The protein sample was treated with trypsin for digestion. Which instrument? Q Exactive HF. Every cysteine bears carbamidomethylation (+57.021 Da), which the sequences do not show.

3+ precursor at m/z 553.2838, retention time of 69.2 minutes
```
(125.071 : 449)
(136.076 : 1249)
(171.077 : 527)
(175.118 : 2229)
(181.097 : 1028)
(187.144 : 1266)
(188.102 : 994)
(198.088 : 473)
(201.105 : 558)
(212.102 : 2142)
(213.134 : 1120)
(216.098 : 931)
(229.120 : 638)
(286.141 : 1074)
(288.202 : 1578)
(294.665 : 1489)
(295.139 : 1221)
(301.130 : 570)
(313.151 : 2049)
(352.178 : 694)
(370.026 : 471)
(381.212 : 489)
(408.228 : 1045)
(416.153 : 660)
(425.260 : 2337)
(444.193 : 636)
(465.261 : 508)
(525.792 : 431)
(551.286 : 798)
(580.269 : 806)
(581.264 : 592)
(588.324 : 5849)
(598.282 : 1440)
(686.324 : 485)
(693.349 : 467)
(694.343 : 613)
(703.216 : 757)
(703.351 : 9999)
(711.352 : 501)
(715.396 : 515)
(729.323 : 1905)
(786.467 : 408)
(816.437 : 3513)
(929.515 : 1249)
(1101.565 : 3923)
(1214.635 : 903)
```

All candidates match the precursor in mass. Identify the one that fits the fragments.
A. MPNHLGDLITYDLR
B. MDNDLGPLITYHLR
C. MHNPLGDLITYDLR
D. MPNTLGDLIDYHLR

D. Matching b and y ions: 2 for A, 6 for B, 2 for C and 16 for D.

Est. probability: 99%
Fragment ions: 175.118 (y1 +R), 288.202 (y2 +L), 425.260 (y3 +H), 213.134 (y3^2), 588.324 (y4 +Y), 294.665 (y4^2), 703.351 (y5 +D), 352.178 (y5^2), 816.437 (y6 +I), 929.515 (y7 +L), 465.261 (y7^2), 1101.565 (y9 +GD), 551.286 (y9^2), 1214.635 (y10 +L), 444.193 (b4), 729.323 (b7 +LGD), 408.228 (y3-17), 686.324 (y5-17), 201.105 (a2), 188.102 (internal NT-28), 198.088 (internal NT-18), 212.102 (internal PN), 216.098 (internal NT), 229.120 (internal DL), 286.141 (internal LGD), 295.139 (internal PNT-18), 301.130 (internal YH), 313.151 (internal PNT), 416.153 (internal DYH), 598.282 (internal PNTLGD), 136.076 (Imm-Y)